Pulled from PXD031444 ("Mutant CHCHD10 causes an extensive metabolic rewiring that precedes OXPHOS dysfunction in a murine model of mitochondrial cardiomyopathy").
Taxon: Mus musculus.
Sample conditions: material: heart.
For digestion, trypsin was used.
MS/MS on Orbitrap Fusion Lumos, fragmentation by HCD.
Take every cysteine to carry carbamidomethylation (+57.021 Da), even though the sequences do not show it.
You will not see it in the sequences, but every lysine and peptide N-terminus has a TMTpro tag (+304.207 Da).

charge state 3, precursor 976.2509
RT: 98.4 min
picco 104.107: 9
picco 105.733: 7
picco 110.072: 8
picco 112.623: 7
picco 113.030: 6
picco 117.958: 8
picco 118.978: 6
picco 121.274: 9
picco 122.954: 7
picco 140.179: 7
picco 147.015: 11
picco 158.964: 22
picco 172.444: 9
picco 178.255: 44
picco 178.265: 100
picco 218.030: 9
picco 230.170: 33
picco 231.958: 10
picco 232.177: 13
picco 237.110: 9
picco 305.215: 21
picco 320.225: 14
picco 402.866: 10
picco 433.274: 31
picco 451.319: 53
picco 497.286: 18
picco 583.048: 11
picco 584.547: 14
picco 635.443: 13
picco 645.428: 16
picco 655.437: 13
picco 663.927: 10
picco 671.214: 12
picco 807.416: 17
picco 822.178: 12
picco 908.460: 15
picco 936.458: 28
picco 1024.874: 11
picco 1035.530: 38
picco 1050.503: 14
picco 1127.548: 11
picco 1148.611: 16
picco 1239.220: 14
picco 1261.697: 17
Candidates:
1) QTTGDEVLIIQDKLEAIK [high]
Modified residues: only the fixed ones
Calculated mass: 2925.7208 Da
Error: +3.4 ppm
Share of listed intensity explained: 36%
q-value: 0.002
Protein's organism: Mus musculus
Observed mass: 2925.731 Da
Residues whose order the peaks leave open: T2-D5, I10-D12, K13-E15, A16-I17
Labelled peaks:
mz,ion
451.32,y1
635.44,y3
655.44,y6^2+
433.27,b1
807.42,b5
936.46,b6
1035.53,b7
1148.61,b8
1261.70,b9
1239.22,y17-NH3^2+
908.46,a6
305.22,tag ion